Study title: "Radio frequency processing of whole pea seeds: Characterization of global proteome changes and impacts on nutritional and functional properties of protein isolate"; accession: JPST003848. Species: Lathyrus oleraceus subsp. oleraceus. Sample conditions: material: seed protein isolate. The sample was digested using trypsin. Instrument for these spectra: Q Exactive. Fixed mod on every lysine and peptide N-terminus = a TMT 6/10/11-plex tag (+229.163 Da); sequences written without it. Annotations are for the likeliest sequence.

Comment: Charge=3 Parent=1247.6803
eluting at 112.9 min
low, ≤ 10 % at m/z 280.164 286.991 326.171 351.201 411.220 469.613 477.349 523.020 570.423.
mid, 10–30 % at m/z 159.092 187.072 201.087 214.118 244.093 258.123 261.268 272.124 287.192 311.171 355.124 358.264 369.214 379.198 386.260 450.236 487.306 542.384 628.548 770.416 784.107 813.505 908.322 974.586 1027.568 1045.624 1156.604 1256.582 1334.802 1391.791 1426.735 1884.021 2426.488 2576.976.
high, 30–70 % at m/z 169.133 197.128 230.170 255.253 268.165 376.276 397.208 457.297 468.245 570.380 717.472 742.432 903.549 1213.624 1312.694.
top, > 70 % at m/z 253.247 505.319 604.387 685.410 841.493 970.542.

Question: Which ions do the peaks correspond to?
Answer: y1+ +K (376.276); y2+ +E (505.319); y3+ +V (604.387); y4+ +L (717.472); y5+ +W (903.549); y6+ +A (974.586); y7+ +A (1045.624); y11+ (1391.791); b1+ +G (287.192); b2+ +V (386.260); b3+ +A (457.297); b4+ +L (570.380); b5+ +D (685.410); b6+ +G (742.432); b7+ +V (841.493); b8+ +E (970.542); b9+ +G (1027.568); b10+ +E (1156.604); b11+ +G (1213.624); b12+ +V (1312.694); b13+ +N (1426.735); y2-H2O+ (487.306); a2+ (358.264); a4+ (542.384); a7+ (813.505); int(PV-CO) (169.133); int(EG) (187.072); int(PV) (197.128); int(AE) (201.087); int(VN) (214.118); int(GEG) (244.093); int(AW) (258.123); int(PVA) (268.165); int(DGV) (272.124); int(EPV) (326.171); int(EPVA) (397.208); int(PVAEA) (468.245); W immonium (159.092); tag ion (230.170)

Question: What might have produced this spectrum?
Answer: GVALDGVEGEGVNLTEPVAEAIGAAFAAWLVEK
Probability correct: 99%
Could also be: -

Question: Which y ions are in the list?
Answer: y1, y2, y3, y4, y5, y6, y7 and y11.